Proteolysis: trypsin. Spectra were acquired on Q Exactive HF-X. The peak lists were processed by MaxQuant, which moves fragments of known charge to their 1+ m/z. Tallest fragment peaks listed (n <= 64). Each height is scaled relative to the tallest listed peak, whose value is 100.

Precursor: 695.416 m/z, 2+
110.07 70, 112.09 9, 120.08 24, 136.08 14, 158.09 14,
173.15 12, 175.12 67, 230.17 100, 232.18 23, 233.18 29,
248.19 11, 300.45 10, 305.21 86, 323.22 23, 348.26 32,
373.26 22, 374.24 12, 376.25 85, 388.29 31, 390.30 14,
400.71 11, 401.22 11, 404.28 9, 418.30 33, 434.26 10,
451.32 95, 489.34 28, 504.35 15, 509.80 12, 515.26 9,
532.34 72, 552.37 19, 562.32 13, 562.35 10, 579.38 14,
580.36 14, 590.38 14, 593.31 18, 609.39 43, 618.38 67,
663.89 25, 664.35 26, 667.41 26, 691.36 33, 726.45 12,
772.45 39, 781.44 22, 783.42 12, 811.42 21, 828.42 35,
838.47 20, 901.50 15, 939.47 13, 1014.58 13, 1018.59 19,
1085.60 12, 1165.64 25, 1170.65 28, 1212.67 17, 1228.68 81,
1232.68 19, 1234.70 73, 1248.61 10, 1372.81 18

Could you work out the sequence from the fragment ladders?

Precursor m/z = 695.416, charge = 2+, neutral mass = 1388.817 Da.

From a start of water plus a proton (19.018), the y ions read from the C-terminal end:
y1 451.32: +432.30 = K(+304.21)
y2 552.37: +101.05 = T
y3 609.39: +57.02 = G
y4 772.45: +163.06 = Y
y5 901.50: +129.05 = E
y6 1014.58: +113.08 = L/I
MH+ minus the last y ion: 375.24 = A with the terminal +304.21

Beginning at a proton (1.007), read the b ions from the N-terminus:
b1 376.25: +375.24 = A with the terminal +304.21
b2 489.34: +113.09 = L/I
b3 618.38: +129.04 = E
b4 781.44: +163.06 = Y
b5 838.47: +57.03 = G
From the last b ion up to MH+ less water: 533.34 = a gap consistent with K(+304.21) + T

The match is [+304.2071]-ALEYGTK[+304.2071] (calculated mass 1388.816 Da). Telling L from I takes more than these masses.

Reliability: 99%
Matched peaks: Y immonium 136.08, whole tag 305.21, a1 348.26, b1 376.25, y1 451.32, b2 489.34, y2 552.37, a3 590.38, y3 609.39, b3 618.38, y4 772.45, b4 781.44, b5 838.47, y5 901.50, y6 1014.58